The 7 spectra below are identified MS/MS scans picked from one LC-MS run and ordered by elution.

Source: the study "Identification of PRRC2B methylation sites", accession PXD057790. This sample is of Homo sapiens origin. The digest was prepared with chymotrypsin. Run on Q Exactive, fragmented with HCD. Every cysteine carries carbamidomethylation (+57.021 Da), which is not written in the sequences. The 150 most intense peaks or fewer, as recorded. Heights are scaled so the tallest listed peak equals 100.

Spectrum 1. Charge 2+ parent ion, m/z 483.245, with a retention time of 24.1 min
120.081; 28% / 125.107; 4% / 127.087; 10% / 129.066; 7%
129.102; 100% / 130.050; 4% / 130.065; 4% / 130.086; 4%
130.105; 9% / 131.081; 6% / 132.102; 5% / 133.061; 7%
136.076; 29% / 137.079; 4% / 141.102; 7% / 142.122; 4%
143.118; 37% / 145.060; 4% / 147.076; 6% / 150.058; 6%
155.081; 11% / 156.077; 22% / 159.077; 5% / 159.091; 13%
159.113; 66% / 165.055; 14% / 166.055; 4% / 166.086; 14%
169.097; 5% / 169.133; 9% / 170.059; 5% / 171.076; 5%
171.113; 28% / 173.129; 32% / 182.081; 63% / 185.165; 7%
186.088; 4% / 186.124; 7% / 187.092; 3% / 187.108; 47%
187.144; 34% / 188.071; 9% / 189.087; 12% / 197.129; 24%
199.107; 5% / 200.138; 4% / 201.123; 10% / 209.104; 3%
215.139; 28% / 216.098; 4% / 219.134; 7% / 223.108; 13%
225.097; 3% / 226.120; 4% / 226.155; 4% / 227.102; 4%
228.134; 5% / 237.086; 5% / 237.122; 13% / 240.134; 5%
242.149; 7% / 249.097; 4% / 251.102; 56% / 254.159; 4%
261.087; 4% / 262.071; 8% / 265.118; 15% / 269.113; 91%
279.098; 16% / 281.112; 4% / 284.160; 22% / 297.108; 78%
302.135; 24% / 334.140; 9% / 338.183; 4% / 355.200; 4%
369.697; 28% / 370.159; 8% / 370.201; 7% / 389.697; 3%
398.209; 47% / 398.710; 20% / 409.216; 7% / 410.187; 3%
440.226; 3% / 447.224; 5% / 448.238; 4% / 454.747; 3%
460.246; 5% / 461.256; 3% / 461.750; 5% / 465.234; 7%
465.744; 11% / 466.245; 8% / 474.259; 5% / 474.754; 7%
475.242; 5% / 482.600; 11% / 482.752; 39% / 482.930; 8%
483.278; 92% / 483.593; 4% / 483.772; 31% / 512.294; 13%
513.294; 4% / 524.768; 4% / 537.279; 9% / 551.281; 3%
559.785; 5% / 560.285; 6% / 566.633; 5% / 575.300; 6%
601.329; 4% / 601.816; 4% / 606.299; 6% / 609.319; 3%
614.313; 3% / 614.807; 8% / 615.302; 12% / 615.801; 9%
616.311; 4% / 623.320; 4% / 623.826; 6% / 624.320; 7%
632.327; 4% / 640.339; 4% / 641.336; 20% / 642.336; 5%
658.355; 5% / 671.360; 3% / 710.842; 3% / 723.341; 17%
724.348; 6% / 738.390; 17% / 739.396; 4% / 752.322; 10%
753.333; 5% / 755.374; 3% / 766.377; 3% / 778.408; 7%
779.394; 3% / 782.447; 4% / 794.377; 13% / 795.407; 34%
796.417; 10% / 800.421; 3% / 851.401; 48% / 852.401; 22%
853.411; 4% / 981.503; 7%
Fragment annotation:
| m/z | ion |
|---|---|
| 136.076 | immonium Y |
| 137.079 | immonium Y 13C |
| 143.118 | a2+ |
| 171.113 | b2+ |
| 182.081 | y1+ |
| 242.149 | b3+ |
| 338.183 | y2+ |
| 409.216 | y3+ |
| 537.279 | y4+ |
| 723.341 | y6+ |
| 724.348 | y6+ 13C |
| 766.377 | b8-NH3+ |
| 794.377 | y7+ |
| 851.401 | y8+ |
| 852.401 | y8+ 13C |
| 853.411 | y8+ 13C2 |
ID: IGAGEQARY via the M+1 peak (0.90)
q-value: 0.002
Residues the ladder does not order: G4-E5

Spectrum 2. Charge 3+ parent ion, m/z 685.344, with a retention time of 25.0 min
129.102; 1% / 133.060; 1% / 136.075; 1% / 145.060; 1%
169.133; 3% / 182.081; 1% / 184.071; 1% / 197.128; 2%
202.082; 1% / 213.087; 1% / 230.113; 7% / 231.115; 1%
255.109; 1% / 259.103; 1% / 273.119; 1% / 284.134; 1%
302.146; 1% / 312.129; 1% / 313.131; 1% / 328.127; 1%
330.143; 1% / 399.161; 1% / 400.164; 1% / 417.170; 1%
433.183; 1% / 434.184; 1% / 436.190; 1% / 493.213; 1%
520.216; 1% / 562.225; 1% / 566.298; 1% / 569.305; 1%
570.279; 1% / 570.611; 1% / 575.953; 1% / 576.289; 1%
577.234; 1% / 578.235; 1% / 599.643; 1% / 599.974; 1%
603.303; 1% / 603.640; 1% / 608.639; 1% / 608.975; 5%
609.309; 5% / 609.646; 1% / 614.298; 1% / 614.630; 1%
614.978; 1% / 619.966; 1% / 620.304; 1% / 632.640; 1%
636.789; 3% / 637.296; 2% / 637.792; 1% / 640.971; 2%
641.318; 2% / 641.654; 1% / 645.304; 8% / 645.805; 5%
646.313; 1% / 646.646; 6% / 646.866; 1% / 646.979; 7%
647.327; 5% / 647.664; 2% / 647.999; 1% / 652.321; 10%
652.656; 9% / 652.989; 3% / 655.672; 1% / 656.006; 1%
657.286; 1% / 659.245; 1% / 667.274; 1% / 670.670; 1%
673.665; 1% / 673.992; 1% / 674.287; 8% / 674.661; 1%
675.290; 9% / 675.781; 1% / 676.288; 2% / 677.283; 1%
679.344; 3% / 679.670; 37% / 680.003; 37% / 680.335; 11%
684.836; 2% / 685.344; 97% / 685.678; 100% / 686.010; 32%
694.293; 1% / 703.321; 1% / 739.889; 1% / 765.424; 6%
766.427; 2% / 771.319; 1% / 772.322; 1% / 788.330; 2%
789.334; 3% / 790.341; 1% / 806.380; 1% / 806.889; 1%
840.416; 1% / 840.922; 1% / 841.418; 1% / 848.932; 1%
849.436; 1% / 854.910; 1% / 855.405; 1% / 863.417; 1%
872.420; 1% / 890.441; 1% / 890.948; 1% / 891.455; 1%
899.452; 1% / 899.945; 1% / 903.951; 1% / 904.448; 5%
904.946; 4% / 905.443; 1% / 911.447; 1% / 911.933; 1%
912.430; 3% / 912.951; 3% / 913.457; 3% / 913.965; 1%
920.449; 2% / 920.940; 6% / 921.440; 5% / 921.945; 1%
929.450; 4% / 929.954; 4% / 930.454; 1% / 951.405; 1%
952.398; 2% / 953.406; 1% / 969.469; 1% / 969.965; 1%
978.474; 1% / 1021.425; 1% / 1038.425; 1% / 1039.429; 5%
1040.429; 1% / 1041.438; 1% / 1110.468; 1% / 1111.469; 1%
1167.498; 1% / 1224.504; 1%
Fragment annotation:
| m/z | ion |
|---|---|
| 133.060 | y1+ |
| 169.133 | a2+ |
| 197.128 | b2+ |
| 213.087 | y2-NH3+ |
| 230.113 | y2+ |
| 231.115 | y2+ 13C |
| 569.305 | internal-PSLRD |
| 619.966 | y17+++ |
| 620.304 | y17+++ 13C |
| 636.789 | y12-NH3++ |
| 637.296 | y12-NH3++ 13C |
| 637.792 | y12-NH3++ 13C2 |
| 645.304 | y12++ |
| 645.805 | y12++ 13C |
| 646.313 | y12++ 13C2 |
| 646.866 | b12++ |
| 652.321 | y18+++ |
| 652.656 | y18+++ 13C |
| 652.989 | y18+++ 13C2 |
| 679.344 | precursor-H2O+++ |
| 679.670 | precursor-NH3+++ |
| 680.003 | precursor-NH3+++ 13C |
| 680.335 | precursor-NH3+++ 13C2 |
| 685.344 | precursor+++ |
| 685.678 | precursor+++ 13C |
| 686.010 | precursor+++ 13C2 |
| 739.889 | b14++ |
| 765.424 | b7+ |
| 766.427 | b7+ 13C |
| 840.416 | b16-NH3++ |
| 840.922 | b16-NH3++ 13C |
| 841.418 | b16-NH3++ 13C2 |
| 848.932 | b16++ |
| 849.436 | b16++ 13C |
| 872.420 | y16-NH3++ |
| 903.951 | b17-H2O++ |
| 904.448 | b17-NH3++ |
| 904.946 | b17-NH3++ 13C |
| 905.443 | b17-NH3++ 13C2 |
| 912.951 | b17++ |
| 913.457 | b17++ 13C |
| 913.965 | b17++ 13C2 |
| 920.449 | y17-H2O++ |
| 920.940 | y17-NH3++ |
| 921.440 | y17-NH3++ 13C |
| 921.945 | y17-NH3++ 13C2 |
| 929.450 | y17++ |
| 929.954 | y17++ 13C |
| 930.454 | y17++ 13C2 |
| 969.469 | y18-NH3++ |
| 969.965 | y18-NH3++ 13C |
ID: VPPSLRDGASRRGESMQPN (0.90)
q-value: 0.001
Residues the ladder does not order: P3-D7, G8-R12, G13-E14, S15-M16

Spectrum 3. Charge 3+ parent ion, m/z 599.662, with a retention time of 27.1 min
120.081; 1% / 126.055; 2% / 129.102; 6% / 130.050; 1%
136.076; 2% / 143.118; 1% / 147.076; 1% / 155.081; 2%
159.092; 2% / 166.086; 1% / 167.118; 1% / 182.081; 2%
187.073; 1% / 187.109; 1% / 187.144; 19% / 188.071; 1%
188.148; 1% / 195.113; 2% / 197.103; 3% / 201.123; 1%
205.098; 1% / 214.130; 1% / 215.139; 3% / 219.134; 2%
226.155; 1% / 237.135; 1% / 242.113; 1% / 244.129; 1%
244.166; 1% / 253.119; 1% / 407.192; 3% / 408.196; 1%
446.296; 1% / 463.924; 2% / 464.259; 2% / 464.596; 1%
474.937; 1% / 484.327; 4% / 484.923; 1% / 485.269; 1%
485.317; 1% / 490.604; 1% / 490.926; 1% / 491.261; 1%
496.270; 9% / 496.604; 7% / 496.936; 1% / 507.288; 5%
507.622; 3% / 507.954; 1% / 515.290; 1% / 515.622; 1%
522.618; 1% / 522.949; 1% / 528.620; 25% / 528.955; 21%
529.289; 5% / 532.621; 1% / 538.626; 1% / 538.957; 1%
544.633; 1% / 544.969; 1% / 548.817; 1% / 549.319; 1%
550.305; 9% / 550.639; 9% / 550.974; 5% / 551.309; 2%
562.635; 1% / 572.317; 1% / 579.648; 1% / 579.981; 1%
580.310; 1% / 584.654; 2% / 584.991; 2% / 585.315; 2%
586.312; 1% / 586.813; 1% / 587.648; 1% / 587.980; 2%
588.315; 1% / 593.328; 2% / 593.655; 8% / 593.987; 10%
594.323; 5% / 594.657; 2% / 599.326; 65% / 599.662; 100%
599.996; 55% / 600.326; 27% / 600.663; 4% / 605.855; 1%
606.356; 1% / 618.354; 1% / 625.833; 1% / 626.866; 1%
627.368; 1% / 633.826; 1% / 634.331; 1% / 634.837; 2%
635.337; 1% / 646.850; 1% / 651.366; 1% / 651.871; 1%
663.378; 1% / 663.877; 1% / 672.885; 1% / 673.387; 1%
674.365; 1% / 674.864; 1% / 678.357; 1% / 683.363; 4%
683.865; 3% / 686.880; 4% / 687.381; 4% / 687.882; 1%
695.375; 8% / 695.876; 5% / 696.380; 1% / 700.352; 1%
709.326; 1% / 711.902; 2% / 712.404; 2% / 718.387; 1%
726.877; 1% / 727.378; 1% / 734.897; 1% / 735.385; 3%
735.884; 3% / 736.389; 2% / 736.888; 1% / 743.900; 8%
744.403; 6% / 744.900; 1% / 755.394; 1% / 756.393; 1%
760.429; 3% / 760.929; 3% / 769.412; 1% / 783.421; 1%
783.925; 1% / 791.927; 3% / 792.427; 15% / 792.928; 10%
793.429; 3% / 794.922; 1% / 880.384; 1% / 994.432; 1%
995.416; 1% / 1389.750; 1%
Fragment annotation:
| m/z | ion |
|---|---|
| 120.081 | immonium F |
| 166.086 | y1+ |
| 197.103 | b2-NH3+ |
| 214.130 | b2+ |
| 253.119 | y2+ |
| 407.192 | y4+ |
| 408.196 | y4+ 13C |
| 548.817 | b10++ |
| 549.319 | b10++ 13C |
| 593.328 | precursor-H2O+++ |
| 593.655 | precursor-NH3+++ |
| 593.987 | precursor-NH3+++ 13C |
| 594.323 | precursor-NH3+++ 13C2 |
| 594.657 | precursor-NH3+++ 13C3 |
| 599.326 | precursor+++ |
| 599.662 | precursor+++ 13C |
| 599.996 | precursor+++ 13C2 |
| 600.326 | precursor+++ 13C3 |
| 618.354 | b11-NH3++ |
| 626.866 | b11++ |
| 627.368 | b11++ 13C |
| 686.880 | b12-NH3++ |
| 687.381 | b12-NH3++ 13C |
| 687.882 | b12-NH3++ 13C2 |
| 700.352 | y6+ |
| 726.877 | y13-NH3++ |
| 727.378 | y13-NH3++ 13C |
| 735.385 | y13++ |
| 735.884 | y13++ 13C |
| 736.389 | y13++ 13C2 |
| 736.888 | y13++ 13C3 |
| 783.421 | y14-NH3++ |
| 783.925 | y14-NH3++ 13C |
| 791.927 | y14++ |
| 792.427 | y14++ 13C |
| 792.928 | y14++ 13C2 |
| 793.429 | y14++ 13C3 |
ID: GRIGVITNRERHPGSF via the M+1 peak (0.99)
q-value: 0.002
Residues the ladder does not order: G1-R2, G4-E10, P13-G14

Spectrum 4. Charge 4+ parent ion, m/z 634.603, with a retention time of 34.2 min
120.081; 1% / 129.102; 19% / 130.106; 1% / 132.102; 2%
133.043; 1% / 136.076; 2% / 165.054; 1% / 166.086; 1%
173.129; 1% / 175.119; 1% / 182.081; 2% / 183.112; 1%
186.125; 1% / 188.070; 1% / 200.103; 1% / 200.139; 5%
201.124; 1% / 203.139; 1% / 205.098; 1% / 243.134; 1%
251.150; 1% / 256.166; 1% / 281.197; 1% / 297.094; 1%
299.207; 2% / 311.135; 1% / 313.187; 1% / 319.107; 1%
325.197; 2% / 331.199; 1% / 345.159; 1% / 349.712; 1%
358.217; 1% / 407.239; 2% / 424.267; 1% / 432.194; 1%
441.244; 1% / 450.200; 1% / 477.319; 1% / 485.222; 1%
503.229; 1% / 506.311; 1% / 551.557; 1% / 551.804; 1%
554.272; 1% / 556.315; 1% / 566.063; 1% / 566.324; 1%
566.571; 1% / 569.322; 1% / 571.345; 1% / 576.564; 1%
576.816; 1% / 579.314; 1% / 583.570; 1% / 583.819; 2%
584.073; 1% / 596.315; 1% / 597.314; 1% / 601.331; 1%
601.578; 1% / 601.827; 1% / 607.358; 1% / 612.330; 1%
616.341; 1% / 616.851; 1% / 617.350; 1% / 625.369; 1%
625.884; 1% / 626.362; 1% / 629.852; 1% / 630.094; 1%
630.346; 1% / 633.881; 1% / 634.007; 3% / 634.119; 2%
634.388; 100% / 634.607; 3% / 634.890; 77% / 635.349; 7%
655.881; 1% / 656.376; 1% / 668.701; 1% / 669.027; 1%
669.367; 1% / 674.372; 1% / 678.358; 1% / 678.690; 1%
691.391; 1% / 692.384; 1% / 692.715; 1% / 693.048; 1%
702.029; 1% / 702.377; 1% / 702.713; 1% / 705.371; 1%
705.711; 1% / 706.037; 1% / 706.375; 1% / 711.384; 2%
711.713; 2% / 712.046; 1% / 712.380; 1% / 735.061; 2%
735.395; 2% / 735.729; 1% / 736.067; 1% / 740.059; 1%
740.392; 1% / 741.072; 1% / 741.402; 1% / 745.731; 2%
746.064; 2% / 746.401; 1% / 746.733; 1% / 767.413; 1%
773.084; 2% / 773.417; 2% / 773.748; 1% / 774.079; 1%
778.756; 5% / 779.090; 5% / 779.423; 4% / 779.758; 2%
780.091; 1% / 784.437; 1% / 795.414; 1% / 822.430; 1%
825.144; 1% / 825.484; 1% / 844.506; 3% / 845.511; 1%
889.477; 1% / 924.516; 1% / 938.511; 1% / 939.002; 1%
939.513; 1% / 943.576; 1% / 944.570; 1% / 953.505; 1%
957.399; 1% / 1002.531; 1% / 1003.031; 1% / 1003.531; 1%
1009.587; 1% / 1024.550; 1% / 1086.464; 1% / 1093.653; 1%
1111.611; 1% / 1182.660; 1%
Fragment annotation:
| m/z | ion |
|---|---|
| 132.102 | y1+ |
| 183.112 | b2-NH3+ |
| 200.139 | b2+ |
| 203.139 | y2+ |
| 281.197 | b3-H2O+ |
| 299.207 | b3+ |
| 313.187 | y3-H2O+ |
| 331.199 | y3+ |
| 441.244 | y4-H2O+ |
| 576.816 | y10++ |
| 596.315 | y5+ |
| 597.314 | y5+ 13C |
| 612.330 | y11++ |
| 616.341 | y22++++ |
| 629.852 | precursor-NH3++++ |
| 655.881 | b12++ |
| 669.027 | y18+++ |
| 669.367 | y18+++ 13C |
| 691.391 | b13++ |
| 692.384 | b19+++ |
| 692.715 | b19+++ 13C |
| 693.048 | b19+++ 13C2 |
| 705.371 | y13++ |
| 735.061 | b20+++ |
| 735.395 | b20+++ 13C |
| 735.729 | b20+++ 13C2 |
| 736.067 | b20+++ 13C3 |
| 745.731 | y20+++ |
| 746.064 | y20+++ 13C |
| 746.401 | y20+++ 13C2 |
| 746.733 | y20+++ 13C3 |
| 778.756 | y21+++ |
| 779.090 | y21+++ 13C |
| 779.423 | y21+++ 13C2 |
| 779.758 | y21+++ 13C3 |
| 795.414 | y7+ |
| 889.477 | y16++ |
| 1024.550 | y9+ |
ID: AKVTENLRVLGEAQTKAQHQQAL via the M+2 peak (0.99)
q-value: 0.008
Residues the ladder does not order: T4-E5, N6-L7, R8-L10, G11-E12, T15-K16, A17-Q18

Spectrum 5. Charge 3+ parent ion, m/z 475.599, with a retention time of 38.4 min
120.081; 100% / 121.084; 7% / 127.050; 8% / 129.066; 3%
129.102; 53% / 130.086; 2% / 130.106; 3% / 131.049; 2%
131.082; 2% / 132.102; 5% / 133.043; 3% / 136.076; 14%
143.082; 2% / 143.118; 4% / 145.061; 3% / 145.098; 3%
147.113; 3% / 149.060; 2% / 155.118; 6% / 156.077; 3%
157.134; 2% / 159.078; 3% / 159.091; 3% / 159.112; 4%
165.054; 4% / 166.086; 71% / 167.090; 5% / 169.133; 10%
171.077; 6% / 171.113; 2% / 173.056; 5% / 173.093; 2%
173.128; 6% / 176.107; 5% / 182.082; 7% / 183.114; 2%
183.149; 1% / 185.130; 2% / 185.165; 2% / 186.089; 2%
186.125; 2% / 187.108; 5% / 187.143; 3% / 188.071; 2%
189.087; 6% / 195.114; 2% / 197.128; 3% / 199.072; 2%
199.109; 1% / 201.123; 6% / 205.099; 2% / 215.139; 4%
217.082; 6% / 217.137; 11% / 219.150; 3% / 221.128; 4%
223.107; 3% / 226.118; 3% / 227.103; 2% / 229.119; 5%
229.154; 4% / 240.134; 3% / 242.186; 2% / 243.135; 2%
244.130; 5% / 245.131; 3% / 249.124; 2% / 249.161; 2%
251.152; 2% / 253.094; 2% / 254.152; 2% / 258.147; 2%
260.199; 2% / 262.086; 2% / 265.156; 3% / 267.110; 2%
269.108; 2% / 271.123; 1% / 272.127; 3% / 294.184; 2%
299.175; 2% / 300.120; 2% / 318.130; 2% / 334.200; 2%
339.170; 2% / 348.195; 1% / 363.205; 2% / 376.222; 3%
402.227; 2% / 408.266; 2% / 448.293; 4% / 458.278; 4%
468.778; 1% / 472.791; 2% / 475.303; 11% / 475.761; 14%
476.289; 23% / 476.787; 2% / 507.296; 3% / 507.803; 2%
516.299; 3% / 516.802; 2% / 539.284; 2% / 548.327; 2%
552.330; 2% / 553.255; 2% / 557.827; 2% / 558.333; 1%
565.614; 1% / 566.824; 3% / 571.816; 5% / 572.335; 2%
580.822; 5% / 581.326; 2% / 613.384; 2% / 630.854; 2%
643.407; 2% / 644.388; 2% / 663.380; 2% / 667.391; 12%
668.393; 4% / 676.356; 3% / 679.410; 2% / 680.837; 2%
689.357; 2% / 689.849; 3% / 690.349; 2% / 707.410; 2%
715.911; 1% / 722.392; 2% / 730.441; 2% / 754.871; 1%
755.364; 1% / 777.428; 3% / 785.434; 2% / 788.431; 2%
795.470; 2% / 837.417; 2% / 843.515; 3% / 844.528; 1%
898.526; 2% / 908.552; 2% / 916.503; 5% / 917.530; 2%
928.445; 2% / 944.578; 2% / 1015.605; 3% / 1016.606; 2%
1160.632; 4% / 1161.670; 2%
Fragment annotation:
| m/z | ion |
|---|---|
| 120.081 | immonium F |
| 121.084 | immonium F 13C |
| 166.086 | y1+ |
| 167.090 | y1+ 13C |
| 217.137 | a2+ |
| 265.156 | y2+ |
| 300.120 | internal-TSE-H2O |
| 318.130 | internal-TSE |
| 472.791 | b9++ |
| 507.296 | b10-H2O++ |
| 516.299 | b10++ |
| 516.802 | b10++ 13C |
| 571.816 | b11-H2O++ |
| 580.822 | b11++ |
| 581.326 | b11++ 13C |
| 643.407 | b6+ |
| 730.441 | b7+ |
| 843.515 | b8+ |
| 944.578 | b9+ |
| 1160.632 | b11+ |
ID: LMKKAASITSEVF (0.99)
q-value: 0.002
Residues the ladder does not order: L1-A6

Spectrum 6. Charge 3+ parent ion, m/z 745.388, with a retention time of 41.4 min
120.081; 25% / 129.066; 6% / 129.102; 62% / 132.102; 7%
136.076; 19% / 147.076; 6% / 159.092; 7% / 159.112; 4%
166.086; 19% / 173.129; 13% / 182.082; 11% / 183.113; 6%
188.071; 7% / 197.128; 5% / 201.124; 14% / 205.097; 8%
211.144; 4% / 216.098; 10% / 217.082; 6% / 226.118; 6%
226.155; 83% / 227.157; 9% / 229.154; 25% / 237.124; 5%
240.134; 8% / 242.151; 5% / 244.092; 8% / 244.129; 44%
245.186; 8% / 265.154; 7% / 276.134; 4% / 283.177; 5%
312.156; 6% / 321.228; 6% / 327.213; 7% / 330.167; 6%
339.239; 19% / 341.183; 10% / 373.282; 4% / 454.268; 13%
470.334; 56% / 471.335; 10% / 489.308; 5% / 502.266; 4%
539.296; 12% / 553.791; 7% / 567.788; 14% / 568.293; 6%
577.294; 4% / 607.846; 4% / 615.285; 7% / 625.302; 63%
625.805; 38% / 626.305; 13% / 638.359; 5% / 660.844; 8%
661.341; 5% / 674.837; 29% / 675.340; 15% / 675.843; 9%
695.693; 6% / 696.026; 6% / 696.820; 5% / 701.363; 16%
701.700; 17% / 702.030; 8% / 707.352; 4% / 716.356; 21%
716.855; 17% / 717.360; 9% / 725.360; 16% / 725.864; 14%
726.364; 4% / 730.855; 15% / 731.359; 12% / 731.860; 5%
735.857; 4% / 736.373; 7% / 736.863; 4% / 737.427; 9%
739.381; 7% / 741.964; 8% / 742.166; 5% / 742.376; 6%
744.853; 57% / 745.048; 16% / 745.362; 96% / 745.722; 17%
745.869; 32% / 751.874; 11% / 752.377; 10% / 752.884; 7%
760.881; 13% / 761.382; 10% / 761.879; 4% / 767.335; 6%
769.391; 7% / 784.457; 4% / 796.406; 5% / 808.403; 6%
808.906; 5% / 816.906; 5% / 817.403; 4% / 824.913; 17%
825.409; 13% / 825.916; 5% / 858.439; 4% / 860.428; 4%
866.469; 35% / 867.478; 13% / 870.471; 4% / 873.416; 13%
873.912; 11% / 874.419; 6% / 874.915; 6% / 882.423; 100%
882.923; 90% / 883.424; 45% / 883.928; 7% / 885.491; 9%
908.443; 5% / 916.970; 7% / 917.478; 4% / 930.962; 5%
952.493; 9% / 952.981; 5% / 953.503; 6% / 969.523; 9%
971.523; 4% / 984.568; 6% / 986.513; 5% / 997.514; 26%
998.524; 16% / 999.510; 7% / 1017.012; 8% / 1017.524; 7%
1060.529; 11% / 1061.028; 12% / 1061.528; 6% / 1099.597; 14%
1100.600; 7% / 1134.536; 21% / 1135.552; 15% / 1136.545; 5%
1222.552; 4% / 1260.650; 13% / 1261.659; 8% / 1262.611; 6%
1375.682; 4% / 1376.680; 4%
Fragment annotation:
| m/z | ion |
|---|---|
| 132.102 | y1+ |
| 173.129 | internal-VT-CO |
| 183.113 | internal-VT-H2O |
| 201.124 | internal-VT |
| 216.098 | internal-QD-CO |
| 226.155 | internal-PK |
| 227.157 | internal-PK 13C |
| 244.092 | internal-QD |
| 245.186 | y2+ |
| 312.156 | internal-PDV |
| 327.213 | b3+ |
| 339.239 | internal-PKL |
| 341.183 | internal-DPK |
| 373.282 | y3+ |
| 454.268 | internal-DPKL |
| 470.334 | y4+ |
| 471.335 | y4+ 13C |
| 539.296 | b5+ |
| 567.788 | b10++ |
| 568.293 | b10++ 13C |
| 625.302 | b11++ |
| 625.805 | b11++ 13C |
| 626.305 | b11++ 13C2 |
| 638.359 | b6+ |
| 674.837 | b12++ |
| 675.340 | b12++ 13C |
| 675.843 | b12++ 13C2 |
| 716.356 | b13-H2O++ |
| 716.855 | b13-H2O++ 13C |
| 717.360 | b13-H2O++ 13C2 |
| 725.360 | b13++ |
| 725.864 | b13++ 13C |
| 726.364 | b13++ 13C2 |
| 737.427 | b7+ |
| 739.381 | precursor-NH3+++ |
| 751.874 | b14-H2O++ |
| 752.377 | b14-H2O++ 13C |
| 752.884 | b14-H2O++ 13C2 |
| 760.881 | b14++ |
| 761.382 | b14++ 13C |
| 761.879 | b14++ 13C2 |
| 784.457 | y7+ |
| 824.913 | b15++ |
| 825.409 | b15++ 13C |
| 825.916 | b15++ 13C2 |
| 866.469 | b8+ |
| 867.478 | b8+ 13C |
| 873.416 | b16-H2O++ |
| 873.912 | b16-H2O++ 13C |
| 874.419 | b16-H2O++ 13C2 |
| 874.915 | b16-H2O++ 13C3 |
| 882.423 | b16++ |
| 882.923 | b16++ 13C |
| 883.424 | b16++ 13C2 |
| 883.928 | b16++ 13C3 |
| 969.523 | a9+ |
| 984.568 | y9+ |
| 997.514 | b9+ |
| 998.524 | b9+ 13C |
| 1099.597 | y10+ |
| 1100.600 | y10+ 13C |
ID: VARPDVVEMHDVTAQDPKLL via the M+1 peak (0.90)
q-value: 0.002
Residues the ladder does not order: V1-R3, P4-D5

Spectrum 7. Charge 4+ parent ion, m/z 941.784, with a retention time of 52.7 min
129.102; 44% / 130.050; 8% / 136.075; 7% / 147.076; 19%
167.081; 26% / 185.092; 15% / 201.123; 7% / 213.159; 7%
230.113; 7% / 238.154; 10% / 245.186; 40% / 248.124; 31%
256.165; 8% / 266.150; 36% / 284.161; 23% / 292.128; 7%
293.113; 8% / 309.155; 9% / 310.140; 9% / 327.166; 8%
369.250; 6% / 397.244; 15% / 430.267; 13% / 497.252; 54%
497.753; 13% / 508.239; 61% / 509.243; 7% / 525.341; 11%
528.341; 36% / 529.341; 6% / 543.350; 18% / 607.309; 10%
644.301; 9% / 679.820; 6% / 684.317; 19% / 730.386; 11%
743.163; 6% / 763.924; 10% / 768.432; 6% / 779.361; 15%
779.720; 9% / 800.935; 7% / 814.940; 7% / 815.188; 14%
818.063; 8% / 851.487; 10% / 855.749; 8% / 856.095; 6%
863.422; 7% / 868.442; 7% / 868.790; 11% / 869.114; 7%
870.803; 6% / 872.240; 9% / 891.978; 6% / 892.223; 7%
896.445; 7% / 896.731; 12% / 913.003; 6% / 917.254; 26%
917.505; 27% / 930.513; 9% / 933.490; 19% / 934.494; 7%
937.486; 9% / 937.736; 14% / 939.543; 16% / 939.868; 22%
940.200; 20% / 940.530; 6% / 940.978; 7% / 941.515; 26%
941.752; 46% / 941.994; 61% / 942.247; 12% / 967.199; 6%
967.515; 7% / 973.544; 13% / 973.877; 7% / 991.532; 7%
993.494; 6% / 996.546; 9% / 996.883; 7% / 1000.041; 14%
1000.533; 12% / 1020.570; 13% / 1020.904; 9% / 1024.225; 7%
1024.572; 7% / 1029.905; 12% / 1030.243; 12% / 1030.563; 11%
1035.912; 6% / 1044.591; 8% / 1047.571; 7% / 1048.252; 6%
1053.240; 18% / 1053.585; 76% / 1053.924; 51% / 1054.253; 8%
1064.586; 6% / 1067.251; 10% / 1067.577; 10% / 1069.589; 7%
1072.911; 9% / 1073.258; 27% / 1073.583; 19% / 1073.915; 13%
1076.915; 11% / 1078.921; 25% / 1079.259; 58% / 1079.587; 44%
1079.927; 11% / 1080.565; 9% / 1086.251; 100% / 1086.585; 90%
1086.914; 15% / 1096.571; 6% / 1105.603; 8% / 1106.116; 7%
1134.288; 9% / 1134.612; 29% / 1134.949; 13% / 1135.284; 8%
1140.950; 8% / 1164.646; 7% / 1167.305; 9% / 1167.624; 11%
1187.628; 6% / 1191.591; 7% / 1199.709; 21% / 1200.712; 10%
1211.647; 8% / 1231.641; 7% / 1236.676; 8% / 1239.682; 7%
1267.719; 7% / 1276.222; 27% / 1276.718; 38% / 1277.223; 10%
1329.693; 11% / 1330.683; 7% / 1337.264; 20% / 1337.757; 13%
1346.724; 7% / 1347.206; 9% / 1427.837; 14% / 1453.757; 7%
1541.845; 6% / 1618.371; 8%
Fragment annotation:
| m/z | ion |
|---|---|
| 201.123 | b2+ |
| 245.186 | y2+ |
| 430.267 | b4+ |
| 525.341 | b5-H2O+ |
| 528.341 | y5+ |
| 529.341 | y5+ 13C |
| 543.350 | b5+ |
| 768.432 | y15-H2O++ |
| 933.490 | b9+ |
| 934.494 | b9+ 13C |
| 991.532 | b19-NH3++ |
| 1000.041 | b19++ |
| 1035.912 | b30+++ |
| 1078.921 | b31+++ |
| 1079.259 | b31+++ 13C |
| 1079.587 | b31+++ 13C2 |
| 1079.927 | b31+++ 13C3 |
| 1211.647 | y12+ |
| 1267.719 | b24-NH3++ |
| 1276.222 | b24++ |
| 1276.718 | b24++ 13C |
| 1277.223 | b24++ 13C2 |
| 1329.693 | b13+ |
| 1541.845 | b15+ |
ID: SLKTISTSDPAEVLVKNSQPIKTLPPATSTEPSVIL via the M+2 peak (0.90)
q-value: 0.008
Residues the ladder does not order: S1-L2, K3-T4, S6-D9, P10-V13, L14-V15, K16-Q19, P20-L24, P25-T30, P32-V34